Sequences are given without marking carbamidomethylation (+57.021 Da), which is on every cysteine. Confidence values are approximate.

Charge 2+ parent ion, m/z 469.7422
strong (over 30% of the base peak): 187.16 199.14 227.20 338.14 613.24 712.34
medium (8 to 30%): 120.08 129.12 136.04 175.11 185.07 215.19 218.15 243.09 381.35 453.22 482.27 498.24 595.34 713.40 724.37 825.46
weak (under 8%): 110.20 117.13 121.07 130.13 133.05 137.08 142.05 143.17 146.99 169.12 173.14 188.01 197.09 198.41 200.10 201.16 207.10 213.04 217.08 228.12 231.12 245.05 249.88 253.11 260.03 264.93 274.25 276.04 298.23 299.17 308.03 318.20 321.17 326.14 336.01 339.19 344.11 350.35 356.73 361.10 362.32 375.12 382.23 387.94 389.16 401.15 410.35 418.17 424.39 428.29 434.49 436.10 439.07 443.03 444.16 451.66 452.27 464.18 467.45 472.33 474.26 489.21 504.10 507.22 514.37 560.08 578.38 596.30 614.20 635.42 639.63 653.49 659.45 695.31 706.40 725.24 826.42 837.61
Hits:
  LLVCDYR, probability 99%
Modifications: only the fixed ones
Elemental formula: C41H67N11O12S
Error: +0.8 ppm
Matched intensity: 42%
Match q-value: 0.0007
Stretches of unproven order: none
Assignments: 175.11 is y1; 338.14 is y2; 453.22 is y3; 613.24 is y4; 712.34 is y5; 825.46 is y6; 227.20 is b2; 321.17 is y2-NH3; 695.31 is y5-NH3; 199.14 is a2; 298.23 is a3; 136.04 is imm(Y); 614.20 is y4 13C; 713.40 is y5 13C; 826.42 is y6 13C

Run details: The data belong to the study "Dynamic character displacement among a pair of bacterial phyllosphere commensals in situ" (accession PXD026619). The study covers Rhizobium sp. Leaf68 and Sphingomonas sp. Leaf257. The peptides come from proteins digested with trypsin. How were the spectra acquired? On Orbitrap Fusion, using HCD. The fragment scans are low resolution (about ±0.5 m/z).